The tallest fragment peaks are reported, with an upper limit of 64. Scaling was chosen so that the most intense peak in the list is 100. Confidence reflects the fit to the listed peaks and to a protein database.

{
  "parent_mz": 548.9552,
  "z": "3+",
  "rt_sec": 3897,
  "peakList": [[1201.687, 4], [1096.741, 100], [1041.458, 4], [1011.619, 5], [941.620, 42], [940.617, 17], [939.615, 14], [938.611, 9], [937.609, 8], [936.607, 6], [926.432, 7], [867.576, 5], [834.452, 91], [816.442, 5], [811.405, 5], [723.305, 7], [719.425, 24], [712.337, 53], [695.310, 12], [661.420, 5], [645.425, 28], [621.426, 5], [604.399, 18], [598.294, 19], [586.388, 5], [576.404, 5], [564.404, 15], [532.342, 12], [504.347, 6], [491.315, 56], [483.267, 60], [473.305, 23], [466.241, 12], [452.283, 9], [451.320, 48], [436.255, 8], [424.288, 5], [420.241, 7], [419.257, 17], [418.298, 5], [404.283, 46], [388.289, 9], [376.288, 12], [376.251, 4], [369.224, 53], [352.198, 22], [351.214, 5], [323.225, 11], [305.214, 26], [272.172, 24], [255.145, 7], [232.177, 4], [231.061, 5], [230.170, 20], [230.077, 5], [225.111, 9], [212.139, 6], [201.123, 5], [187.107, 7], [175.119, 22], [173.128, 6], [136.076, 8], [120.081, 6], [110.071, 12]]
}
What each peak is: 175.119: y_1 +R, 272.172: y_2 +P, 369.224: y_3 +P, 483.267: y_4 +N, 598.294: y_5 +D, 712.337: y_6 +N, 811.405: y_7 +V, 926.432: y_8 +D, 1041.458: y_9 +D, 404.283: b_1 +(+304.21)-V, 491.315: b_2 +S, 604.399: b_3 +L, 719.425: b_4 +D, 834.452: b_5 +D, 255.145: y_2-NH3, 351.214: y_3-H2O, 352.198: y_3-NH3, 466.241: y_4-NH3, 695.310: y_6-NH3, 473.305: b_2-H2O, 586.388: b_3-H2O, 816.442: b_5-H2O, 376.288: a_1, 576.404: a_3, 173.128: SL-CO internal, 201.123: SL internal, 230.077: ND internal, 231.061: DD internal, 305.214: tag ion
Match: (+304.21)-VSLDDVNDNPPR
P(correct): 99%
Observed mass: 1643.844 Da | Stretches of unproven order: none

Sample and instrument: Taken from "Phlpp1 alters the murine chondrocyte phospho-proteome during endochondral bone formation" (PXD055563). Taxonomy: Mus musculus. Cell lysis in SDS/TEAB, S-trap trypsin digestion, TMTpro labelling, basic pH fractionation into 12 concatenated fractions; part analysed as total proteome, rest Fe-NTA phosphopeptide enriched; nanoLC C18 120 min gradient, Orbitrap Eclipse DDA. Recorded for this sample: material: chondrocytes; extract: total protein (unenriched); fraction: 05. Cleaved with trypsin.